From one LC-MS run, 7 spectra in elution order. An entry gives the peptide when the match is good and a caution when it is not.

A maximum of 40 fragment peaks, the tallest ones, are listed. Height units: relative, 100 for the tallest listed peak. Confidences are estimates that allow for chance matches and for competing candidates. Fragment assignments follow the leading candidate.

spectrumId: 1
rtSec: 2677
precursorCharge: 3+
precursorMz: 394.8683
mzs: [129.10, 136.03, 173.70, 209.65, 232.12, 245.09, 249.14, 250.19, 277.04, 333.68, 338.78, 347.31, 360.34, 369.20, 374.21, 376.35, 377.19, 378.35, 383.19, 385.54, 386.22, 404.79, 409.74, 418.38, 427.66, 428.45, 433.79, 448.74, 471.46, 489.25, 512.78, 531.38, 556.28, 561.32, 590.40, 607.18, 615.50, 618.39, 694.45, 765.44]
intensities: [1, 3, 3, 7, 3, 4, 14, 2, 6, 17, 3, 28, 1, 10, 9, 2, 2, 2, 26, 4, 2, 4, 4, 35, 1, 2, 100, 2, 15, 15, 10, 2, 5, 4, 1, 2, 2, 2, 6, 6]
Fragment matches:
418.38: y4
347.31: y3
383.19: b7(2+)
489.25: y5
512.78: y9(2+)
374.21: b7-18(2+)
209.65: y4(2+)
765.44: b7
694.45: b6
556.28: y10(2+)
245.09: y5(2+)
409.74: b8-18(2+)
232.12: y2
136.03: imm Y
338.78: b6-18(2+)
531.38: b5
Peptide: ASKFPYAAN[Deamidated]GR
Reliability: high, 98%
Next best: nothing close
Bonds covered: 7 of 10
Precursor neutral mass: 1181.583 Da
Order not fixed by the main ion series: K3-P5, G10-R11

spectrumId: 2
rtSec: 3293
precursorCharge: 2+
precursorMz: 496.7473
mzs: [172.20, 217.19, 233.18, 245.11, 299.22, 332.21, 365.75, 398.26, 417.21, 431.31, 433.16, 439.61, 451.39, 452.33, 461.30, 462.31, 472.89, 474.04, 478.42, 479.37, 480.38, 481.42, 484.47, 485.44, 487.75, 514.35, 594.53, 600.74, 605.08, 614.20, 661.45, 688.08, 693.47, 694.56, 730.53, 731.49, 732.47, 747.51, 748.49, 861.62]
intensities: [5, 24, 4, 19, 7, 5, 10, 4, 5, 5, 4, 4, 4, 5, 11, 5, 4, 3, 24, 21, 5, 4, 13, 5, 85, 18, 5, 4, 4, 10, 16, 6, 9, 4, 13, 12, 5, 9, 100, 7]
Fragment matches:
748.49: y6
487.75: p-18(2+)
217.19: a2
479.37: b4
245.11: b2
514.35: y4
661.45: y5
730.53: y6-18
461.30: b4-18
365.75: y6-18(2+)
861.62: y7
299.22: y2
431.31: y7(2+)
332.21: b3
480.38: b4 iso1
451.39: a4
Peptide: MLSFSQNR[Label:13C(6)15N(4)]
Reliability: high, 99%
Next best: nothing close
Bonds covered: 5 of 7
Precursor neutral mass: 991.480 Da
Order not fixed by the main ion series: S5-Q6, N7-R8

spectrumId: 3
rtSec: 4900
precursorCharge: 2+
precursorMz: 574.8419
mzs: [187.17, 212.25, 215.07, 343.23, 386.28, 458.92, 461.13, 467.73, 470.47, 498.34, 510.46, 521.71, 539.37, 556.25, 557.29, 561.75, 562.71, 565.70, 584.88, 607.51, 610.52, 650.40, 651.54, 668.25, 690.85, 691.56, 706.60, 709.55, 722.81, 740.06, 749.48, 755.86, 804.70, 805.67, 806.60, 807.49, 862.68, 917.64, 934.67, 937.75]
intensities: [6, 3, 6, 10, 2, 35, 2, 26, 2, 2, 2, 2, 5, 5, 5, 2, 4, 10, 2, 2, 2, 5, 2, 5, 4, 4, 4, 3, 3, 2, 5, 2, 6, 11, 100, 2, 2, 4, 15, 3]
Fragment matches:
806.60: y8
458.92: y9-18(2+)
467.73: y9(2+)
934.67: y9
565.70: p-18(2+)
343.23: b3
187.17: a2
539.37: y5
691.56: y7-18
917.64: y9-17
937.75: b9
212.25: y2
709.55: y7
610.52: b6
807.49: y8 iso1
Peptide: TLQPGLDLVGK[Label:13C(6)15N(2)]
Reliability: high, 99%
Next best: nothing close
Bonds covered: 5 of 10
Precursor neutral mass: 1147.669 Da
Order not fixed by the main ion series: T1-L2, G5-L6, D7-V9, G10-K11

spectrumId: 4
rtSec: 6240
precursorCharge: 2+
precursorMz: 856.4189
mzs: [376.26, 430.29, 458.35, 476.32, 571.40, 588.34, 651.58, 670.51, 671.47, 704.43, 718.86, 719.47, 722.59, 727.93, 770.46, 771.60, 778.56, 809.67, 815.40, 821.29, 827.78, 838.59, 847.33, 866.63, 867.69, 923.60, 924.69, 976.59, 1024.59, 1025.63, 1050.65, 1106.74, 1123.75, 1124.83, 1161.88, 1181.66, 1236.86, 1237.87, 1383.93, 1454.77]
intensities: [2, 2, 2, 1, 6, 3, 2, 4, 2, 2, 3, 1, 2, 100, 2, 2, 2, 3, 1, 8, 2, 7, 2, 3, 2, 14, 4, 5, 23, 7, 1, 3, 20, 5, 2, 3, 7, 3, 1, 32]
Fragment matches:
727.93: y15(2+)
1454.77: y15
1123.75: y12 or b11
1236.86: b12
976.59: y11
670.51: y14-18(2+)
1237.87: b12 iso1
458.35: y5-18
Peptide: [Carbamidomethyl]-TVPSFFGGSADLAGSNK
Reliability: very low, 35%
Next best: nothing close
Precursor neutral mass: 1710.823 Da

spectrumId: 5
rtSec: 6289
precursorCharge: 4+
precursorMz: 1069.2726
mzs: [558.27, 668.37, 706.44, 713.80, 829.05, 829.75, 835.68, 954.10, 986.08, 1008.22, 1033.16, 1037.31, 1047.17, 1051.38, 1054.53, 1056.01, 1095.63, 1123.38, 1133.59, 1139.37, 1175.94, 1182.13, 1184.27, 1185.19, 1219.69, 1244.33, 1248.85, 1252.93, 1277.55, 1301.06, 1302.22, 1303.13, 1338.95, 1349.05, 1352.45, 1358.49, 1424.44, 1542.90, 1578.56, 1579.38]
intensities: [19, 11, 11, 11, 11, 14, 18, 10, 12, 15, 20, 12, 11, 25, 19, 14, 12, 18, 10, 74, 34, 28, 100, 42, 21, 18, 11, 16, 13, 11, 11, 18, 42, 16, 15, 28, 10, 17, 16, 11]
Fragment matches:
1184.27: y18(2+)
1139.37: y27(3+)
1338.95: b33(3+)
1219.69: y9
1252.93: y19(2+)
1277.55: y31(3+)
668.37: y5
954.10: b17(2+)
Peptide: LMAQSSIKPMVNQIEVHPYFNQQELQEFC[Carbamidomethyl]DRHDIK at M+1
Reliability: fairly high, 85%
Next best: nothing close
Bonds covered: 7 of 34
Precursor neutral mass: 4273.061 Da (M+1 peak)
Order not fixed by the main ion series: L1-Q4, S5-K8, P9-V16, P18-Q26, E27-D30, R31-D33, I34-K35

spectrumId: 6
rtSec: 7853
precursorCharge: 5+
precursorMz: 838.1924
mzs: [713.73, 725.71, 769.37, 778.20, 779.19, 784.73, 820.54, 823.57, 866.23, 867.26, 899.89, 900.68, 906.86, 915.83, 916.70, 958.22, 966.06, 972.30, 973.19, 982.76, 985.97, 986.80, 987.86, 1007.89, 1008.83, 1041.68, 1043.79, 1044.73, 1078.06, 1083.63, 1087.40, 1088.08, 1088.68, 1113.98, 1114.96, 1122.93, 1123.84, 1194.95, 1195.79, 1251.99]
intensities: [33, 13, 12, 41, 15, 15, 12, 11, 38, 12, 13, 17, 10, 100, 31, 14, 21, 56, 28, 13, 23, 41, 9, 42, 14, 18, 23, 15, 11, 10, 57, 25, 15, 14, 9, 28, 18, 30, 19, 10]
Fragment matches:
915.83: b15(2+)
1087.40: y21(2+)
972.30: b16(2+)
1007.89: b17(2+) or y28(3+)
778.20: y15(2+)
866.23: b14(2+)
1122.93: y22(2+)
985.97: y19(2+)
1043.79: y20(2+)
Peptide: FNKEGYNVVDHYTYVLASDGDLMEGISHEAASFAGHNK at M+1
Reliability: low, 55%
Next best: FN[Deamidated]KEGYNVVDHYTYVLASDGDLMEGISHEAASFAGHNK, very low, 20%; FNKEGYN[Deamidated]VVDHYTYVLASDGDLMEGISHEAASFAGHNK, very low, 15%
Precursor neutral mass: 4185.926 Da (M+1 peak)

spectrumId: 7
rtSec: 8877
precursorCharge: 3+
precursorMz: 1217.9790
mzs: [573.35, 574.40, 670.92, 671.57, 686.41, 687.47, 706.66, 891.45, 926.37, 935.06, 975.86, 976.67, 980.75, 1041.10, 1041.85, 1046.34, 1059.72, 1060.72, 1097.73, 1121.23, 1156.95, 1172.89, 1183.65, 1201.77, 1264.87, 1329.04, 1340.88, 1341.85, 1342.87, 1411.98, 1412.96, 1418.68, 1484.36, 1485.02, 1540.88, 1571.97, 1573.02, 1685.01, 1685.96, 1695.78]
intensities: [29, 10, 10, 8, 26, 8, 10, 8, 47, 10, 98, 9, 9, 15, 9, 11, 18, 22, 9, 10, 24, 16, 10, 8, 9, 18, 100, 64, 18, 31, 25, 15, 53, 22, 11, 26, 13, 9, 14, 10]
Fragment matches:
1340.88: y13
975.86: b18-18(2+)
1341.85: y13 iso1
1411.98: y14
573.35: b5
1571.97: y15
686.41: b6
1412.96: y14 iso1
1156.95: b21(2+)
1059.72: y10
1172.89: y11
1041.10: b19(2+)
1573.02: y15 iso1
574.40: b5 iso1
1121.23: b20(2+)
935.06: b17(2+)
706.66: y14(2+)
670.92: y13(2+)
1685.01: y16
687.47: b6 iso1
891.45: b16(2+)
Peptide: [Delta:H(2)C(2)]-DFVNALPTLPDSKEVESVIC[Carbamidomethyl]APAIQLDALTTAVK
Reliability: very low, 30%
Next best: nothing close
Precursor neutral mass: 3650.915 Da

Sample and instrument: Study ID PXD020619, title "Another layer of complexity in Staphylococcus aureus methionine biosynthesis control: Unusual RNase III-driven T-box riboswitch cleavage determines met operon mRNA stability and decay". Sample origin: Staphylococcus aureus subsp. aureus str. Newman. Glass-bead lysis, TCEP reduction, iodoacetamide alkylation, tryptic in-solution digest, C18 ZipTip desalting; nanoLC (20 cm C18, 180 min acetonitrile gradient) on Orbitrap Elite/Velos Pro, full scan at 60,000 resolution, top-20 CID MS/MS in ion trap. Enzyme: trypsin. Ions fragmented via CID. Fragments were measured at unit resolution, so match them within 0.5 m/z.